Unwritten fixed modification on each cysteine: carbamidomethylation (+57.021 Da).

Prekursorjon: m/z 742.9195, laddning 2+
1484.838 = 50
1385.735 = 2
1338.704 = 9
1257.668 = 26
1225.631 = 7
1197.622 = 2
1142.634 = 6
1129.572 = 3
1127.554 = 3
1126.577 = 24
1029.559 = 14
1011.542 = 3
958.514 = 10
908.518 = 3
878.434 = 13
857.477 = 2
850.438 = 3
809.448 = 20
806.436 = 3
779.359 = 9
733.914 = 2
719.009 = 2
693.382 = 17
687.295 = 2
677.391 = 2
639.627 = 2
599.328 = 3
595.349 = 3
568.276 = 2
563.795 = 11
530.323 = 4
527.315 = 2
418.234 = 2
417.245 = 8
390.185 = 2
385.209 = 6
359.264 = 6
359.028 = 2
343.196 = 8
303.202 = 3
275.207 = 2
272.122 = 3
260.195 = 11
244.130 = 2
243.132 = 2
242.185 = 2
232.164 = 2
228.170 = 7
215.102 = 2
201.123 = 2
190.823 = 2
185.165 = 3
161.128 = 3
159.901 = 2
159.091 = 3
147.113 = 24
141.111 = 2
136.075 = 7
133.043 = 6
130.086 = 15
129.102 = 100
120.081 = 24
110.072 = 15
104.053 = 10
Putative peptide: VKDLATVYVDVLK with a sodium ion in place of a proton (+21.982 Da) (unlocalised)
Posterior probability: 90%
From protein: Apolipoprotein A-I (APOA1, P02647); Protein positions: 35-47; Species: Homo sapiens; Neutral mass: 1483.824 Da
Fragment assignments: 147.113 = y1, 260.195 = y2, 359.264 = y3, 595.349 = y5, 857.477 = y7, 958.514 = y8, 1029.559 = y9, 1142.634 = y10, 1257.668 = y11, 693.382 = y12²⁺, 228.170 = b2, 343.196 = b3, 527.315 = b5, 1126.577 = b10, 563.795 = b10²⁺, 1225.631 = b11, 1338.704 = b12, 129.102 = y1-H2O, 130.086 = y1-NH3, 242.185 = y2-H2O, 1011.542 = y9-H2O, 733.914 = p-H2O²⁺, 1484.838 = p, 136.075 = immonium Y

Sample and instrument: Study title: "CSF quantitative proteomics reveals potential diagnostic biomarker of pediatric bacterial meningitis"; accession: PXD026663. The sample is from Homo sapiens. The sample: material: cerebrospinal fluid. Enzyme: trypsin. Instrument: Q Exactive. Note that fragments of known charge are reported as if singly charged.